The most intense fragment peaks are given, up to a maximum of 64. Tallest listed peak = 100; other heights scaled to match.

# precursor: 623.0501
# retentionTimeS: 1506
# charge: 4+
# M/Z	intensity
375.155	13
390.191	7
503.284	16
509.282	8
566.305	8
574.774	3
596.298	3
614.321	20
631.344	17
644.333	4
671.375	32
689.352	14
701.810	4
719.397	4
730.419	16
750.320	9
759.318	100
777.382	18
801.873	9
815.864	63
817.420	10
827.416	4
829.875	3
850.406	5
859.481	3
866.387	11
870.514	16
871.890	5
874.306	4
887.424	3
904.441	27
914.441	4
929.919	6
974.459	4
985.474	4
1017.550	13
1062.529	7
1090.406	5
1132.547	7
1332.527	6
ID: KGELTDGDAERDDDLEVQIENK
Posterior probability: 90%
Not ruled out: nothing close
Formula: C101H165N29O44 | Calculated mass: 2488.1565 Da | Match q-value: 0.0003 | Order not fixed by the main ion series: K1-D6, G7-A9, E10-D13, E20-K22
Peak labels: {"b14(2+)": 759.318, "b15(2+)": 815.864, "y5-NH3": 614.321, "y5": 631.344, "y4": 503.284, "y6": 730.419, "y13(2+)": 801.873, "b14-H2O(2+)": 750.320, "y3": 390.191, "b17(2+)": 929.919, "b13(2+)": 701.810, "b6": 644.333, "b9": 887.424}

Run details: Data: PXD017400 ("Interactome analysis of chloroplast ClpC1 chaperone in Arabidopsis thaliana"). Organism: Arabidopsis thaliana. Sample conditions: material: rosette leaf, StrepTactin affinity eluate. Peptides were produced with trypsin as the protease. What were the spectra measured on? Q Exactive.